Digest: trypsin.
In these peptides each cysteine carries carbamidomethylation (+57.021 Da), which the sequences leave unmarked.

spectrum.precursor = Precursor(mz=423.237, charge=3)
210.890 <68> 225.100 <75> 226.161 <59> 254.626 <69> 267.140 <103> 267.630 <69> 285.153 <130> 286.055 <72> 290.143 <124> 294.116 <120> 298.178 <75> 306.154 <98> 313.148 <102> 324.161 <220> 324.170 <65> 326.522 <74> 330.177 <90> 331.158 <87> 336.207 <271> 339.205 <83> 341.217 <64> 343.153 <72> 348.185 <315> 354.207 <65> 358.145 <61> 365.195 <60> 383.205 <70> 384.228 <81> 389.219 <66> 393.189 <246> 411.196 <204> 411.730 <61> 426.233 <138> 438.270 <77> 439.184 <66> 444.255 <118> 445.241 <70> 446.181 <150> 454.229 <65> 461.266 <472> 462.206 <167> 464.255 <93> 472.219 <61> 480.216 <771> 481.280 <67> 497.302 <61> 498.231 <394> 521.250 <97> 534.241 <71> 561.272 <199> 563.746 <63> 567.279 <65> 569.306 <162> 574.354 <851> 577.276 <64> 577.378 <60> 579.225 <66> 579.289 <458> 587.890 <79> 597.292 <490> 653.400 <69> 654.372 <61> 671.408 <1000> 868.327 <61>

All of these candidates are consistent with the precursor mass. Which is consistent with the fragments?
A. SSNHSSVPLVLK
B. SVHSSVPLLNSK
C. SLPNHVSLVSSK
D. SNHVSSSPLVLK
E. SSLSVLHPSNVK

SVHSSVPLLNSK (B).

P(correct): 0.99
Matched peaks: int HS (225.100); b6-H2O++ (290.143); b3-H2O (306.154); b3 (324.170); y3-H2O (330.177); y3-NH3 (331.158); y6++ (336.207); int LLN (341.217); y3 (348.185); a4 (383.205); b4-H2O (393.189); b4 (411.196); int PLLN (438.270); y4 (461.266); y9-NH3++ (464.255); b5-H2O (480.216); b5 (498.231); a6 (569.306); y5 (574.354); b6-H2O (579.289); b6 (597.292); y6-H2O (653.400); y6-NH3 (654.372); y6 (671.408)